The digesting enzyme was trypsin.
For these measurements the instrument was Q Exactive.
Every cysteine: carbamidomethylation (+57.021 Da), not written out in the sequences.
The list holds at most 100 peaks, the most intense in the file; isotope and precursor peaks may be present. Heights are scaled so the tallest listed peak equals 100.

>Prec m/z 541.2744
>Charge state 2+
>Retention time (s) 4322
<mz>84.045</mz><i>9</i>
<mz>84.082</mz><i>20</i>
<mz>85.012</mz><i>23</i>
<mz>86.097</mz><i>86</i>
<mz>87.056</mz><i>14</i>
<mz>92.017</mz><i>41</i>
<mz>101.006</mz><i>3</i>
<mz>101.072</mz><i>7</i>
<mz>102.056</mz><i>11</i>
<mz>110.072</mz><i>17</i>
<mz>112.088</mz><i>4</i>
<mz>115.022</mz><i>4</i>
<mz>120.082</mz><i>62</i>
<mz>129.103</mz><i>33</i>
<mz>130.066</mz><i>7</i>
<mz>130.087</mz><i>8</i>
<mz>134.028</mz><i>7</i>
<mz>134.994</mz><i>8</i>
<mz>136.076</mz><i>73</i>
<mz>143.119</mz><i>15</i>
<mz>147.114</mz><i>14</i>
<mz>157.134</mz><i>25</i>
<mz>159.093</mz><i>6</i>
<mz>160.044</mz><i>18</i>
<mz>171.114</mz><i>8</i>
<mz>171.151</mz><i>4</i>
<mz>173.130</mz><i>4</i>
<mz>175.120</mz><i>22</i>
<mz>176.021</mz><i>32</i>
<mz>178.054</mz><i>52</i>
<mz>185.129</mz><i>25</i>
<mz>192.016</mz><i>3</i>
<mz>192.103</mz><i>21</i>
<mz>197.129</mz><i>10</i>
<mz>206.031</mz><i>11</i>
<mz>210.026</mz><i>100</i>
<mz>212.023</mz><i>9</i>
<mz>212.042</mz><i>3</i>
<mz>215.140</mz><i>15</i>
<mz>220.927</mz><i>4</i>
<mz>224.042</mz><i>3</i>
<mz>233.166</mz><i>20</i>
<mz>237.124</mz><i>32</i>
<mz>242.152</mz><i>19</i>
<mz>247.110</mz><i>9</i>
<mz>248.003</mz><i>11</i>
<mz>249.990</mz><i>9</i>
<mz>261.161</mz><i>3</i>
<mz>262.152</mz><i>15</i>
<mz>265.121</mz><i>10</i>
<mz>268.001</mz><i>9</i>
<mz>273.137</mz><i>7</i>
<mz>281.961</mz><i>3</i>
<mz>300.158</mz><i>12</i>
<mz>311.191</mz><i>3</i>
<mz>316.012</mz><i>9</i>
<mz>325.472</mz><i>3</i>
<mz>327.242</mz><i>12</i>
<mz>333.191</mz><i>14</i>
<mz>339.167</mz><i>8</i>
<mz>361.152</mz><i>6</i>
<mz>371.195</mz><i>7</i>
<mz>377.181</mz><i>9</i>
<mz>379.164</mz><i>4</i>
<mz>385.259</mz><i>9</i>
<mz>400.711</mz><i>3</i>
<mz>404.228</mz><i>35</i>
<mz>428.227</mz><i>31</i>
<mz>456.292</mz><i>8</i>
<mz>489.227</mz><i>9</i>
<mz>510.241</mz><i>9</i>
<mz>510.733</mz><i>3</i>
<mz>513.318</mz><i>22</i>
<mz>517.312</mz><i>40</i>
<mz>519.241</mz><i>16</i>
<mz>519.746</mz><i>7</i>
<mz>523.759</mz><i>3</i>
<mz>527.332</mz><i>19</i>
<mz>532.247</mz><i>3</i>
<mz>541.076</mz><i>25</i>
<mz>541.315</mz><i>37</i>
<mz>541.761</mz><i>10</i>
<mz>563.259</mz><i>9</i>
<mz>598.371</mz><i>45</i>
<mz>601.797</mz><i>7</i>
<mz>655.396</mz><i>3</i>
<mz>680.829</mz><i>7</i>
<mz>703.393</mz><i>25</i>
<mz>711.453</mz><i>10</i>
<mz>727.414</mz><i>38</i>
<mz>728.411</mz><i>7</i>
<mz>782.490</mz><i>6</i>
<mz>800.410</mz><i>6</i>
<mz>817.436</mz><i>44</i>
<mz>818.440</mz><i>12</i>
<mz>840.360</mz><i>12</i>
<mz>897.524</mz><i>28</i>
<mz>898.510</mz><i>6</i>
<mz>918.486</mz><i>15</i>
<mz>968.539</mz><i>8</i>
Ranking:
1. YTNWLAGTR, 0.99
Modifications: none
Molecular formula: C49H72N14O14
Theoretical neutral mass: 1080.5352 Da
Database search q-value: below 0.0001
Neutral mass: 1080.534 Da
Residues whose order the peaks leave open: G7-T8
What each peak is: 86.097 -> Imm-L/I | 87.056 -> Imm-N | 112.088 -> Imm-R-17 | 136.076 -> Imm-Y | 159.093 -> Imm-W | 175.120 -> y1 | 237.124 -> a2 | 242.152 -> int LAG | 247.110 -> b2-18 | 265.121 -> b2 | 333.191 -> y3 | 361.152 -> b3-18 | 379.164 -> b3 | 400.711 -> y7-17^2 | 404.228 -> y4 | 517.312 -> y5 | 703.393 -> y6 | 800.410 -> y7-17 | 817.436 -> y7 | 818.440 -> y7 iso1 | 918.486 -> y8
Probably co-isolated: LADALAGRPVV [z=2] - 185.129 -> b2 | 300.158 -> b3 | 371.195 -> b4 | 527.332 -> y5 | 598.371 -> y6 | 711.453 -> y7 | 782.490 -> y8 | 897.524 -> y9